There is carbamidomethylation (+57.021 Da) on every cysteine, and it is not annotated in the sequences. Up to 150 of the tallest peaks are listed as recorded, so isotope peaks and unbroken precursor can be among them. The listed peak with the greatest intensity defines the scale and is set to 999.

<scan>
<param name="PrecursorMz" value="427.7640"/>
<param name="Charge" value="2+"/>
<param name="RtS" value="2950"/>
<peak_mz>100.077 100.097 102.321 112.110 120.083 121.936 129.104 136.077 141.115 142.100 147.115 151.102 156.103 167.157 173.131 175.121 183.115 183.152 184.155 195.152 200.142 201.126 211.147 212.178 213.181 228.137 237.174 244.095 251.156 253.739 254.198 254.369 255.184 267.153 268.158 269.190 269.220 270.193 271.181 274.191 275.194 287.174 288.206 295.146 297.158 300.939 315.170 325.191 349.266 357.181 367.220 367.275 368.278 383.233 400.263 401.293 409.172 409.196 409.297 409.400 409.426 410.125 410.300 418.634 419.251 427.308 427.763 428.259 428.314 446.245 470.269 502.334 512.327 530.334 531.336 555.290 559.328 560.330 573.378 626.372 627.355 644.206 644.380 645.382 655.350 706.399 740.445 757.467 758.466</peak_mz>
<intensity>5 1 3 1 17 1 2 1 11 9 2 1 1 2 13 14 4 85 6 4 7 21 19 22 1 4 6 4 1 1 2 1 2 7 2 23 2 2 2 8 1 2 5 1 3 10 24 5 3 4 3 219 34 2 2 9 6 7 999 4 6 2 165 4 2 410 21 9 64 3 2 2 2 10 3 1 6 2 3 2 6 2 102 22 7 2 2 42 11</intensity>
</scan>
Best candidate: PINELLR
Confidence in the match: 0.50
Alternatives: n/a
Measured neutral mass: 853.513 Da
Matched peaks: 175.12 = y1 | 183.15 = a2 | 184.16 = a2+i | 211.15 = b2 | 270.19 = y2-H2O | 271.18 = y2-NH3 | 288.21 = y2 | 325.19 = b3 | 401.29 = y3 | 419.25 = p-NH3(2+) | 512.33 = y4-H2O | 530.33 = y4 | 531.34 = y4+i | 626.37 = y5-H2O | 627.36 = y5-NH3 | 644.38 = y5 | 645.38 = y5+i | 757.47 = y6 | 758.47 = y6+i

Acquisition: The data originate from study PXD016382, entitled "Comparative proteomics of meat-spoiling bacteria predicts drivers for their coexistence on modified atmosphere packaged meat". Conditions of this sample: material: bacterial cells; medium: meat simulation medium; time: exponential growth phase. The enzyme used for digestion was trypsin. Mass spectrometer: Q Exactive HF-X. Fragmentation method: HCD.